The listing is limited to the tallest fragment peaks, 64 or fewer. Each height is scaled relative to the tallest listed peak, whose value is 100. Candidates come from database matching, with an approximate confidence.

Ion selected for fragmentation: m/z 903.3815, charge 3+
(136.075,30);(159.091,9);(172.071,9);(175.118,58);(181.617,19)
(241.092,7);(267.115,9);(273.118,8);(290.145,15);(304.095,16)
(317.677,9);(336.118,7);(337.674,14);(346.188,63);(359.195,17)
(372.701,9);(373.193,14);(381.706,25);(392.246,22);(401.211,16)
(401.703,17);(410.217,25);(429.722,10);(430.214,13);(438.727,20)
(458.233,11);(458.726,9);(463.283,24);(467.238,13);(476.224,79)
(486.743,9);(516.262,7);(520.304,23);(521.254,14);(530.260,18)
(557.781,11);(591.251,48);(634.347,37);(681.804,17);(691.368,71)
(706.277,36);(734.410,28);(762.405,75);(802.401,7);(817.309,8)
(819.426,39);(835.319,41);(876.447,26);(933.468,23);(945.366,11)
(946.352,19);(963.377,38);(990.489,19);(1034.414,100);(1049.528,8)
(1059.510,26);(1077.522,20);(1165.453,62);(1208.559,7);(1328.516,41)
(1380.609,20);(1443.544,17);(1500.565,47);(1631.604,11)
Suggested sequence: [TMTpro]-SAGNGAGGGGSMGDYMAQEDDWDR
Confidence: confident
Elemental formula: C103[13C]7H163N31[15N]2O43S2
Calculated monoisotopic mass: 2707.1199 Da
From protein: Alpha-actinin-4 (ACTN4, O43707)
Precursor neutral mass: 2707.123 Da
Termini: one end was not made by the enzyme
Labelled peaks:
(136.075,30) = immonium Y;(159.091,9) = immonium W;(172.071,9) = int GN;(175.118,58) = y1;(181.617,19) = n/a
(241.092,7) = n/a;(267.115,9) = n/a;(273.118,8) = y2-NH3;(290.145,15) = y2;(304.095,16) = int MGD
(317.677,9) = n/a;(336.118,7) = int GDY;(337.674,14) = n/a;(346.188,63) = n/a;(359.195,17) = n/a
(372.701,9) = n/a;(373.193,14) = n/a;(381.706,25) = n/a;(392.246,22) = b1;(401.211,16) = n/a
(401.703,17) = n/a;(410.217,25) = n/a;(429.722,10) = n/a;(430.214,13) = n/a;(438.727,20) = n/a
(458.233,11) = n/a;(458.726,9) = n/a;(463.283,24) = b2;(467.238,13) = n/a;(476.224,79) = y3
(486.743,9) = n/a;(516.262,7) = n/a;(520.304,23) = b3;(521.254,14) = n/a;(530.260,18) = n/a
(557.781,11) = n/a;(591.251,48) = y4;(634.347,37) = b4;(681.804,17) = n/a;(691.368,71) = b5
(706.277,36) = y5;(734.410,28) = a6;(762.405,75) = b6;(802.401,7) = b7-NH3;(817.309,8) = y6-H2O
(819.426,39) = b7;(835.319,41) = y6;(876.447,26) = b8;(933.468,23) = b9;(945.366,11) = n/a
(946.352,19) = y7-NH3;(963.377,38) = y7;(990.489,19) = b10;(1034.414,100) = y8;(1049.528,8) = a11
(1059.510,26) = b11-H2O;(1077.522,20) = b11;(1165.453,62) = y9;(1208.559,7) = b12;(1328.516,41) = y10
(1380.609,20) = b14;(1443.544,17) = y11;(1500.565,47) = y12;(1631.604,11) = y13

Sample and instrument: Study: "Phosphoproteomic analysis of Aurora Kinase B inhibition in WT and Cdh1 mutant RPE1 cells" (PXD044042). This sample is of Homo sapiens origin. Experimental condition: strain: RPE1; material: cells; tmt mix: wild type and Cdh1 mutant, barasertib and untreated. The peptides result from digestion with trypsin. Setup: Orbitrap Eclipse, HCD.